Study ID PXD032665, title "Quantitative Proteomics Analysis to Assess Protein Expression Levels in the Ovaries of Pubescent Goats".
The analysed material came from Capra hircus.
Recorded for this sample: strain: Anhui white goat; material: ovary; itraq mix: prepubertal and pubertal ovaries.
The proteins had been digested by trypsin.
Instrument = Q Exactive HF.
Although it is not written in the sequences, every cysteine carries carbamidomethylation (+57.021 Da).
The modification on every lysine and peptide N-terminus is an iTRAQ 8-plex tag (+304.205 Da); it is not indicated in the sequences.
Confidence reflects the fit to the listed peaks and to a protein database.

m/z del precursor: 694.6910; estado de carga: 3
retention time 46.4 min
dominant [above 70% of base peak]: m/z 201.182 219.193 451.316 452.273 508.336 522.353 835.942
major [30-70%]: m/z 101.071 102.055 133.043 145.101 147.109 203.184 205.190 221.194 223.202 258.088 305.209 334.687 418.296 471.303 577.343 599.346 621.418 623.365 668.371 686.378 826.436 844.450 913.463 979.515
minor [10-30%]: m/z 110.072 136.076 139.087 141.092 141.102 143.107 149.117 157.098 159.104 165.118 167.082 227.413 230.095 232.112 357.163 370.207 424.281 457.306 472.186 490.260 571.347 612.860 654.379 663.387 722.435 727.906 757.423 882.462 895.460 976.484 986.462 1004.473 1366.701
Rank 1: FFSASCVPCVDGK
Certainty: near certain, 99%
Alternative assignments: none
Precursor mass error: -1.1 ppm; Matched intensity: 34%; Bonds covered: 11 of 12; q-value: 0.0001; Measured neutral mass: 2081.051 Da; Order not shown by the fragments: F1-F2
Peaks accounted for:
451.316	y1
508.336	y2
623.365	y3
722.435	y4
882.462	y5
979.515	y6
490.260	y6 2+
599.346	b2
686.378	b3
757.423	b4
844.450	b5
1004.473	b6
668.371	b3-H2O
826.436	b5-H2O
986.462	b6-H2O
424.281	a1
571.347	a2
976.484	a6
472.186	int. PCVD
133.043	imm(C(cam))
305.209	intact tag